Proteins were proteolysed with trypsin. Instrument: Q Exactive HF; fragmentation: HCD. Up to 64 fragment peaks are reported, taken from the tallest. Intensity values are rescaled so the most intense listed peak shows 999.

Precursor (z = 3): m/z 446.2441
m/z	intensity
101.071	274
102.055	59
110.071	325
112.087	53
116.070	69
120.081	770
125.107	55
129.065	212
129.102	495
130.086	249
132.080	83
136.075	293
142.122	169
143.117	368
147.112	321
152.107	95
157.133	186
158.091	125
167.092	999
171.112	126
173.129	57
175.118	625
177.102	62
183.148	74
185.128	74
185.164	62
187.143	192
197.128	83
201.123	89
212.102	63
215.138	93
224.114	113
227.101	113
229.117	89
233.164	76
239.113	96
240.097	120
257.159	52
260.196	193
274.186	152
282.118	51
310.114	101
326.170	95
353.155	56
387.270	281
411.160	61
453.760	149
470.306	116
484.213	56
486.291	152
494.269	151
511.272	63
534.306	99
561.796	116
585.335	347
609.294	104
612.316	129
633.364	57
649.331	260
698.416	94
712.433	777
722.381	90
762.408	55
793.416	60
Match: LTTDH(+57.02)PIDLVR (very likely, 90%)
Elemental formula: C58H97N17O19
Monoisotopic mass: 1335.7147 Da
Mass error: -3.1 ppm
Intensity explained: 30%
Cleavages seen: 8 of 10
Neutral mass: 1335.710 Da
Order not shown by the fragments: P6-D8
Assignments: y6 (712.433), y1 (175.118), imm(H) (110.071), y3 (387.270), a2 (187.143), y2 (274.186), y7²⁺ (453.760), y10²⁺ (612.316), y1-NH3 (158.091), y9²⁺ (561.796), internal PID (326.170), b2 (215.138), b2-H2O (197.128), y8²⁺ (511.272), internal TDH(+57.02) (411.160), imm(R-NH3) (112.087), y2-NH3 (257.159)